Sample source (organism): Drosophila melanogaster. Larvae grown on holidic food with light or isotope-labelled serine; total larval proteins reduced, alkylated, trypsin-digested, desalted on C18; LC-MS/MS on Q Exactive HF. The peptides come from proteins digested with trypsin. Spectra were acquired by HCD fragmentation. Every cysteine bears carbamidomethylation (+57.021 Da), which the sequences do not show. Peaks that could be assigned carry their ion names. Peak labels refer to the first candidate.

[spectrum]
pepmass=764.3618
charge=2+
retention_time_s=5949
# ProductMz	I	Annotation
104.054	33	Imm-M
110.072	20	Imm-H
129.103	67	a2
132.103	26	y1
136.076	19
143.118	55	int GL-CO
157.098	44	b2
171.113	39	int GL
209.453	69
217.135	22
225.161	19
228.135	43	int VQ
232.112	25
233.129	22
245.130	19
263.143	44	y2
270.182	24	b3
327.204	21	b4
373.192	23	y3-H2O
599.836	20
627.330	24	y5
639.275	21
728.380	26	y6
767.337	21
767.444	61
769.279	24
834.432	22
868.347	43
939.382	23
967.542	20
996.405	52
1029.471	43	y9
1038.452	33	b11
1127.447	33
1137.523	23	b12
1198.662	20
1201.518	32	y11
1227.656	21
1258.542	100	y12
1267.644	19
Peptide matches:
#1 VGLGGDGEDTHVQML (prob. 99%)
Modified residues: none | Chemical formula: C63H102N18O24S | Monoisotopic mass: 1526.7035 Da | Bond coverage: 10 of 14 | Measured neutral mass: 1526.709 Da | Peptide ends: one end was not made by the enzyme | Order not shown by the fragments: V1-G2, G5-D6, G7-D9